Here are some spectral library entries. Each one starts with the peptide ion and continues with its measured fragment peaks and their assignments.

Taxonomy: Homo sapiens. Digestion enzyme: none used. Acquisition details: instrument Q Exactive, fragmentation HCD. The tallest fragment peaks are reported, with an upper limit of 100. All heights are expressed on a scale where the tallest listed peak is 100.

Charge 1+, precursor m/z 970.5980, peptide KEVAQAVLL
985.640 | 73.7
973.560 | 5.5
953.552 | 6.8 (p-17)
952.593 | 8.2 (p-18)
860.435 | 4.4
839.504 | 81.1 (b8)
811.509 | 9.2 (a8)
755.544 | 9.2
740.430 | 4.8
726.414 | 94.6 (b7)
713.356 | 5.3
709.390 | 10.7 (b7-17)
708.407 | 7.6 (b7-18)
698.419 | 16.0 (a7)
668.848 | 17.0
668.349 | 32.4
658.287 | 7.9
642.469 | 5.6
627.347 | 44.7 (b6)
610.319 | 11.7 (b6-17)
609.342 | 5.0 (b6-18)
603.312 | 4.4
602.805 | 6.6
599.349 | 6.6 (a6)
598.325 | 5.8
588.309 | 4.7
556.307 | 18.9 (b5)
545.292 | 5.0
542.308 | 2.7
539.282 | 10.9 (b5-17)
536.811 | 4.9
522.826 | 11.2
521.274 | 4.4
499.247 | 3.2
493.825 | 26.2
493.324 | 51.7
483.298 | 6.4
469.279 | 11.6
468.249 | 2.7
467.179 | 7.6
457.112 | 100.0
455.097 | 9.6
442.266 | 19.1
439.102 | 75.6
430.231 | 2.8
428.255 | 11.7 (b4)
421.093 | 2.7
414.107 | 7.4
392.184 | 6.2
383.192 | 4.8
370.209 | 14.5 (internal-VAQA)
359.135 | 20.8
357.213 | 10.2 (b3)
347.173 | 4.9
344.183 | 5.3
311.172 | 11.9
299.171 | 10.5 (internal-VAQ)
291.145 | 6.1
283.141 | 8.1
277.086 | 5.9
271.096 | 2.6
258.146 | 5.0 (b2)
255.124 | 7.5
246.157 | 5.8
243.134 | 2.7
243.089 | 7.3
240.135 | 4.8
231.098 | 14.2
229.119 | 2.7
219.087 | 4.8
217.082 | 4.4
212.103 | 7.7
203.102 | 7.8
200.104 | 4.9
183.066 | 5.9
171.102 | 4.8
166.054 | 5.1
147.101 | 31.6
145.050 | 4.4
136.076 | 12.4
131.070 | 3.7
129.102 | 27.8
129.092 | 4.3
122.081 | 13.3
120.081 | 5.5
110.072 | 7.5
107.846 | 6.1
107.838 | 3.0
104.071 | 6.2
101.072 | 7.2 (immonium Q)
93.279 | 2.7
86.097 | 24.8 (immonium L/I)
85.029 | 4.9
84.081 | 31.7 (immonium K-17)
84.045 | 5.7 (immonium E-18)
81.034 | 5.0
75.045 | 2.7
73.065 | 10.3
72.081 | 8.5 (immonium V)
70.066 | 13.4
Match confidence: 0.99

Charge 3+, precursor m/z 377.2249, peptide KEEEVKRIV
614.433 | 3.4 (y5)
587.354 | 10.3
543.288 | 7.7
515.366 | 15.9 (y4)
515.289 | 4.2
507.266 | 8.1
501.285 | 21.3 (y8^2+)
499.276 | 3.9
499.202 | 6.9 (b4-17)
498.254 | 2.2
493.265 | 9.4
492.278 | 15.0 (y8-18^2+)
485.253 | 6.1
474.732 | 9.1
474.267 | 13.1
474.232 | 6.1
468.725 | 11.9
465.226 | 10.4
460.234 | 3.8
459.721 | 3.3
456.734 | 18.5
451.745 | 2.3
442.741 | 7.3
436.764 | 4.1 (y7^2+)
432.713 | 16.8
432.217 | 2.2
423.708 | 16.9
418.717 | 5.3
415.194 | 8.4
410.701 | 6.0
399.222 | 3.7
392.210 | 4.2
387.272 | 7.7 (y3)
387.197 | 4.3
371.549 | 61.6 (p-17^3+)
360.200 | 2.2
355.517 | 7.3
353.870 | 5.7
353.536 | 5.3
351.222 | 9.6
349.841 | 30.6
344.202 | 4.2
343.839 | 3.7
340.518 | 4.6
340.183 | 4.1
338.525 | 11.4
335.167 | 4.7
334.507 | 13.1
328.690 | 5.3
323.190 | 2.1
319.683 | 2.1
314.691 | 2.2
310.815 | 3.7
307.721 | 23.6 (y5^2+)
286.149 | 9.7
277.024 | 19.5
258.186 | 3.6 (y4^2+)
240.134 | 7.3 (b2-18)
239.127 | 4.3
235.144 | 4.3
235.014 | 4.7
233.034 | 3.3
231.097 | 4.5
230.113 | 4.7
219.134 | 4.5
213.123 | 5.2
203.103 | 6.4
201.124 | 2.1
201.087 | 4.1
195.113 | 2.1
189.087 | 3.9
187.071 | 4.4
185.117 | 5.6
185.092 | 3.7 (b3-18^2+)
174.148 | 3.5
173.092 | 29.1
168.065 | 2.1
167.106 | 13.6
166.053 | 4.7
159.076 | 7.0
141.065 | 3.2
136.076 | 10.1
134.081 | 4.5
132.102 | 18.0
130.050 | 2.0
129.102 | 49.4
122.081 | 48.3
120.081 | 9.5
118.086 | 19.1 (y1)
116.071 | 10.2
110.071 | 11.1
104.071 | 29.9
102.092 | 4.0
102.055 | 16.1 (immonium E)
101.071 | 3.7
90.055 | 6.1
86.097 | 73.7 (immonium L/I)
85.066 | 2.1
84.081 | 100.0 (immonium K-17)
84.045 | 18.4 (immonium E-18)
Match confidence: 0.99

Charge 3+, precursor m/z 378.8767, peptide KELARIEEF
856.446 | 1.4
841.439 | 11.0
840.491 | 2.0 (b7)
823.442 | 2.8
813.447 | 4.9
805.385 | 1.3
795.430 | 1.1
727.409 | 1.6
712.398 | 17.0
694.395 | 2.0
684.403 | 5.7
660.382 | 1.2
599.309 | 2.6
598.368 | 1.8 (b5)
585.371 | 2.6
583.357 | 6.5
555.362 | 1.9
545.268 | 1.5
532.787 | 1.7
485.273 | 11.3 (b8^2+)
476.759 | 4.8 (b8-17^2+)
476.270 | 2.6 (b8-18^2+)
471.274 | 8.5
470.273 | 3.5 (internal-ELAR)
468.262 | 2.4
467.753 | 1.6
467.261 | 1.9
462.762 | 3.9
462.270 | 1.1
453.264 | 1.3
420.751 | 13.3 (b7^2+)
412.240 | 7.8 (b7-17^2+)
411.748 | 6.0 (b7-18^2+)
406.752 | 2.6
403.231 | 1.4
399.237 | 1.2 (internal-RIE)
397.746 | 1.4
371.228 | 3.9 (b3)
360.239 | 1.6
356.230 | 7.7 (b6^2+)
351.539 | 2.3
351.211 | 1.6
347.715 | 1.9 (b6-17^2+)
345.859 | 2.3
342.232 | 6.8
342.145 | 3.1
341.230 | 1.3 (internal-LAR)
333.720 | 1.7
299.688 | 8.1 (b5^2+)
291.174 | 2.2 (b5-17^2+)
277.119 | 5.3 (y2-18)
260.197 | 2.5
258.145 | 1.9 (b2)
257.137 | 2.1
249.124 | 1.5
243.150 | 3.4
241.117 | 2.5 (b2-17)
241.082 | 1.4
240.135 | 7.3 (b2-18)
235.107 | 2.1
234.178 | 3.1
231.113 | 4.4
226.118 | 1.1
222.123 | 1.2
215.139 | 2.3
213.123 | 2.4 (b4-17^2+)
202.107 | 3.1
201.087 | 2.0
197.166 | 1.1
197.129 | 1.4
195.113 | 1.8
193.138 | 2.1
186.091 | 1.4
184.133 | 1.2
173.092 | 4.6
172.097 | 3.1
166.086 | 34.5 (y1)
155.081 | 1.5
149.059 | 1.5
143.094 | 1.6
136.076 | 4.3
132.102 | 6.2
130.050 | 1.1
129.102 | 36.3
123.117 | 3.2
122.081 | 10.6
120.081 | 100.0 (immonium F)
118.086 | 1.1
116.071 | 2.9
115.087 | 1.6
110.072 | 2.5
104.071 | 10.7
103.055 | 1.9
102.092 | 1.3
102.055 | 16.3 (immonium E)
101.108 | 2.4 (a1)
101.071 | 1.4
86.097 | 43.3 (immonium L/I)
84.081 | 46.7 (immonium K-17)
84.045 | 21.3 (immonium E-18)
Match confidence: 0.99

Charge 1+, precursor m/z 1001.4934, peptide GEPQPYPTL
1021.533 | 15.7
1012.665 | 3.3
984.544 | 6.8
983.557 | 9.6
982.537 | 4.5
912.505 | 16.9
902.500 | 2.7
884.496 | 7.2
870.415 | 3.4
815.429 | 58.0 (y7)
799.420 | 12.9
798.405 | 7.6 (y7-17)
781.410 | 3.0
771.424 | 3.9
755.401 | 3.6
738.374 | 2.7
718.376 | 2.7 (y6)
700.365 | 2.9 (y6-18)
686.344 | 10.1
685.360 | 3.5
672.298 | 43.2 (b6)
656.325 | 5.2
655.275 | 5.7 (b6-17)
644.302 | 5.6 (a6)
639.306 | 3.6
590.319 | 100.0 (y5)
585.292 | 4.5
572.313 | 5.7 (y5-18)
571.311 | 5.4
561.271 | 3.2
559.822 | 3.3
559.318 | 6.2
542.294 | 4.1
540.237 | 3.2
530.227 | 5.6
509.236 | 6.6 (b5)
502.290 | 3.2
493.267 | 6.2 (y4)
486.235 | 37.5 (internal-PQPY)
472.206 | 3.0
469.209 | 4.7
459.224 | 5.3 (internal-PYPT)
458.239 | 10.9
447.187 | 25.9
441.211 | 4.0
419.197 | 2.9
412.184 | 8.7 (b4)
394.173 | 2.6 (b4-18)
357.215 | 2.8
357.177 | 2.7
343.163 | 2.5
340.197 | 6.9
330.202 | 99.9 (y3)
323.171 | 4.6 (internal-PQP)
312.193 | 4.5 (y3-18)
301.152 | 2.7
284.125 | 5.8 (b3)
261.123 | 9.9
258.109 | 2.5
246.146 | 2.8
244.092 | 3.0
243.135 | 3.8
233.151 | 2.6 (y2)
233.130 | 4.2
229.119 | 4.4
228.136 | 2.5
226.119 | 58.2
226.084 | 2.2
223.118 | 2.7
221.138 | 5.6
219.086 | 2.4
203.127 | 6.1
201.089 | 2.9
199.108 | 9.4
198.124 | 3.5
187.072 | 3.1 (b2)
185.118 | 3.8
174.112 | 13.6
171.113 | 2.9
158.081 | 56.9
149.081 | 10.5
147.102 | 49.8
136.076 | 4.4 (immonium Y)
131.070 | 9.8
129.103 | 9.7
122.082 | 4.2
120.081 | 3.3
115.087 | 6.9
113.060 | 3.8
111.291 | 4.1
110.072 | 2.7
104.071 | 8.3
101.072 | 2.7 (immonium Q)
97.069 | 3.7
86.097 | 11.1 (immonium L/I)
84.081 | 10.2
75.045 | 6.6
73.066 | 14.5
72.081 | 5.9
70.066 | 16.7 (immonium P)
Match confidence: 0.99